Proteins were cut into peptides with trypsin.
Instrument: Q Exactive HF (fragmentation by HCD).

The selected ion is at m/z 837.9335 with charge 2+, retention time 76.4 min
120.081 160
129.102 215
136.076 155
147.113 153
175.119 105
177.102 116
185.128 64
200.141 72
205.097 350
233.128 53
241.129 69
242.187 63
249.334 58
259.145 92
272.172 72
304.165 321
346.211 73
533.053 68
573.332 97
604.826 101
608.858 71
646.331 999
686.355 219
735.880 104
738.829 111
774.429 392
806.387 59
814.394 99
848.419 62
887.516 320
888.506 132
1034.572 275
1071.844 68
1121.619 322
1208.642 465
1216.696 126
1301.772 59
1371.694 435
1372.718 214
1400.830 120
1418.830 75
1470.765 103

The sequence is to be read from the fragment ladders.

The neutral mass calculated from the precursor m/z 837.9335 and charge 2+ is 1673.852 Da.

y ions in order from the C-terminus, measured from water plus a proton (19.018):
y1 175.119: +156.101 = R
y2 272.172: +97.053 = P
y(n) 646.331: +374.159 = a gap, left open
y(n) 774.429: +128.098 = K
y(n) 887.516: +113.087 = L/I
y(n) 1034.572: +147.056 = F
y(n) 1121.619: +87.047 = S
y(n) 1208.642: +87.023 = S
y(n) 1371.694: +163.052 = Y
y(n) 1470.765: +99.071 = V
Gap between the last y ion and the whole peptide (MH+): 204.09 = perhaps F + G (order unknown)

b series, N-terminal end first, starting from the mass of a proton (1.007):
b2 205.097: +204.090 = perhaps F + G (order unknown)
b3 304.165: +99.068 = V

Reading, N- to C-terminus: [gap 204.090]VYSSFLK[gap 374.159]PR (unresolved stretches are given as masses). L stands for leucine or isoleucine, which have the same mass.

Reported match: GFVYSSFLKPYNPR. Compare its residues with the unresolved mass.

Gap 204.090 -> GF (204.090)
Gap 374.159 -> PYN (374.159)
Calculated mass 1673.857 Da; observed 1673.852 Da.

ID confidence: confident, 99%
Ion assignments:
y5: 646.331
y10: 1208.642
y11: 1371.694
y6: 774.429
b2: 205.097
y9: 1121.619
b3: 304.165
y7: 887.516
y8: 1034.572
y11^2: 686.355
immonium F: 120.081
immonium Y: 136.076
a2: 177.102
y1: 175.119
y12^2: 735.880
y12: 1470.765
y10^2: 604.826
y2: 272.172
LK internal: 242.187